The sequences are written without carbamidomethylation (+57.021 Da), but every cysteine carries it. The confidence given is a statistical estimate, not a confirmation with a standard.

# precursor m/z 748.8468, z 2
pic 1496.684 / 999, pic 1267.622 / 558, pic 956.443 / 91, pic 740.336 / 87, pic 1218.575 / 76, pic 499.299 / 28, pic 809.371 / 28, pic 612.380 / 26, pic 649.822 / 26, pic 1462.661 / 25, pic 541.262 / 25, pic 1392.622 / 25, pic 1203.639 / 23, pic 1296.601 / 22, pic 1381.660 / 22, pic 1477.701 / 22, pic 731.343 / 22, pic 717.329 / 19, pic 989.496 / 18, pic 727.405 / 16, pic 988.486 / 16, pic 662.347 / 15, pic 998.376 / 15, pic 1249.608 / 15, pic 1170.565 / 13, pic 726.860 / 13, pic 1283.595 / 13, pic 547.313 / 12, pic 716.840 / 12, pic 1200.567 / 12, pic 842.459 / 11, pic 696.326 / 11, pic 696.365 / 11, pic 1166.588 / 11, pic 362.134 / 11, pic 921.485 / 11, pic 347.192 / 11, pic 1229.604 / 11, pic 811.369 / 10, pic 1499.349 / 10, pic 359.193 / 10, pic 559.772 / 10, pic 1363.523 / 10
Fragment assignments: 347.192 y3+; 541.262 b4+; 547.313 y5+; 662.347 y6+; 740.336 precursor-NH3++; 809.371 y7+; 956.443 y8+; 1170.565 y9+; 1249.608 y10-H2O+; 1267.622 y10+; 1381.660 y11+; 1496.684 precursor+
Peptide: DNPK[hydroxyisobutyryl]FM[Oxidation]DTVAEK
Confidence: good, 90%
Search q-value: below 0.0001
From protein: Clusterin (Clu, Q06890)
Protein's organism: Mus musculus
Order not shown by the fragments: T8-V9, A10-K12

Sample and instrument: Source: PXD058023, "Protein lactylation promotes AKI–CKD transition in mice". The origin of the sample is Mus musculus. Recorded for this sample: material: kidney. The proteins were cleaved with trypsin. MS/MS acquired on timsTOF Pro. Fragment m/z values are singly charged equivalents where a charge could be assigned, and as recorded otherwise.